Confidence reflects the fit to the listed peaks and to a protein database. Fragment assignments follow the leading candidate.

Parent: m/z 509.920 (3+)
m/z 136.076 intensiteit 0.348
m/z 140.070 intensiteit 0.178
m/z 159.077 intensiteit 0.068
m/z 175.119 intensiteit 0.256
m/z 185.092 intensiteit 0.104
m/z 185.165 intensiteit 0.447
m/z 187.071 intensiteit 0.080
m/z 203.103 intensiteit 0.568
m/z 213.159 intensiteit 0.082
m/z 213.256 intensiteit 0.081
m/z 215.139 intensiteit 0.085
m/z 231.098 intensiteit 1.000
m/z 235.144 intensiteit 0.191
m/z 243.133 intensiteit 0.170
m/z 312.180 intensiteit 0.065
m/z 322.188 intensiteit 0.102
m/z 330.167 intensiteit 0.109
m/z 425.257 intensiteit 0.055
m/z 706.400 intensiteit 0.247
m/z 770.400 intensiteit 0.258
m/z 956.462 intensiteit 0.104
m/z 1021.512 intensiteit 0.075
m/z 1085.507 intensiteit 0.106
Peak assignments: 175.119 [y1 +R]; 312.180 [y2 +H]; 425.257 [y3 +L]; 770.400 [y6 +PM[Oxidation]T]; 956.462 [y8 +GE]; 1085.507 [y9 +E]; 231.098 [b2 +TE]; 330.167 [b3 +V]; 706.400 [y6-CH4SO]; 1021.512 [y9-CH4SO]; 203.103 [a2]; 159.077 [internal-EG-CO]; 185.165 [internal-VI-CO]; 187.071 [internal-EG]; 213.159 [internal-VI]; 215.139 [internal-TL]; 243.133 [internal-IE]
Plausible peptides:
#1 TEVIEGEPM[Oxidation]TLHR (near certain)
Chemical formula: C64H106N18O23S
Share of listed intensity explained: 79%
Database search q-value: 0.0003
Precursor neutral mass: 1526.738 Da

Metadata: Sample origin: Microbacterium sp. Cleaved with trypsin. Instrument: Q Exactive HF.